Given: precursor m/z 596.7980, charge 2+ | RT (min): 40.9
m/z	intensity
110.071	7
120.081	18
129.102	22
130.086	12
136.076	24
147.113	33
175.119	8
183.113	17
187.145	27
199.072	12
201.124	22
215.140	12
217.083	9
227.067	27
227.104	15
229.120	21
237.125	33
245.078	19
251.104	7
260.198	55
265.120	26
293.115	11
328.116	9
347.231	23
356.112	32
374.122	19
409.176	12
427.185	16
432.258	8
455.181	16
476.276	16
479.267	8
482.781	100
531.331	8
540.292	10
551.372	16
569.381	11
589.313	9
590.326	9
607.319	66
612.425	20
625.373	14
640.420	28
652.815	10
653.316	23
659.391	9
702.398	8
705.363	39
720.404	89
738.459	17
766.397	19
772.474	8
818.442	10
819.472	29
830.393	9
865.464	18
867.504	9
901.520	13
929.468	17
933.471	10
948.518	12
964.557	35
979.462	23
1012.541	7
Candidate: EDEGAVASSTVK, probability 90%
Elemental formula: C48H81N13O22; Calculated monoisotopic mass: 1191.5619 Da; Precursor error: +16.4 ppm; Protein match: CXXC-type zinc finger protein 1 (CXXC1, Q9P0U4); Protein positions: 256-267; Neutral mass: 1191.581 Da
Assigned peaks:
mz,ion
147.11,y1
347.23,y3
819.47,y9
948.52,y10
245.08,b2
374.12,b3
129.10,y1-H2O
130.09,y1-NH3
227.07,b2-H2O
356.11,b3-H2O
217.08,a2

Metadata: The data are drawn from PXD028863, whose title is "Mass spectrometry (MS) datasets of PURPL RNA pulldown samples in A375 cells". Organism: Homo sapiens. The sample: strain: A375; material: cell lysate; treatment: RNA pulldown bait PURPL RNA; extract: RNA pulldown, in-gel trypsin digest. Digest: trypsin. Precursors were fragmented using HCD; instrument: Orbitrap Fusion.